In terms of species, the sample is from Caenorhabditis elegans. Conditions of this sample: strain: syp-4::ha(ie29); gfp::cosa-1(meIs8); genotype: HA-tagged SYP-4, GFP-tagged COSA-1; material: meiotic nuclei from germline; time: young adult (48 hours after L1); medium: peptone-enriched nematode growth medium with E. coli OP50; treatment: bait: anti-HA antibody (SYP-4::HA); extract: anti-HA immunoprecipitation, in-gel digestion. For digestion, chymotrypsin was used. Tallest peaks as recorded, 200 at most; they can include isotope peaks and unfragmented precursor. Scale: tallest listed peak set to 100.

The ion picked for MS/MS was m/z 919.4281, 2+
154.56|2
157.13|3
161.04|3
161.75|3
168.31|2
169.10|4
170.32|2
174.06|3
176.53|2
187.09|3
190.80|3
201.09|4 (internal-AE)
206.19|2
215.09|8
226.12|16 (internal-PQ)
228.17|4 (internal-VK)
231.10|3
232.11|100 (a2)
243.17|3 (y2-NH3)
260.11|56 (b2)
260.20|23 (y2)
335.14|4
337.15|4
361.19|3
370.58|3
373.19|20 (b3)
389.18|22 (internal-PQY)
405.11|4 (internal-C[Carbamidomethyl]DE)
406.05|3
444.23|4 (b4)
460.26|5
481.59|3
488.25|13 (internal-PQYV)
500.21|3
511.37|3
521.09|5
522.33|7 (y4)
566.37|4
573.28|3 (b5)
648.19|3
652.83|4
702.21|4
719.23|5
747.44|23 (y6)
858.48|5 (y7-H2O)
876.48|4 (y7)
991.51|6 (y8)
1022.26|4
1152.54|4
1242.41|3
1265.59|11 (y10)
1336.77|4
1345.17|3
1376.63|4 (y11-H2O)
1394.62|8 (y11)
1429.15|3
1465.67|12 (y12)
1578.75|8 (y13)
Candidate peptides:
- C[Carbamidomethyl]VLAENC[Carbamidomethyl]DEPQYVKL (99%)
Modifications: carbamidomethylation on C1 and carbamidomethylation on C7 | Molecular formula: C78H124N20O27S2 | Precursor mass error: +1.6 ppm | Matched intensity: 75% | Bonds covered: 9 of 14 | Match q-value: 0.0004 | Source protein: Small ribosomal subunit protein eS12 (rps-12, P49196) | Position in protein: 58-72 | Species: Caenorhabditis elegans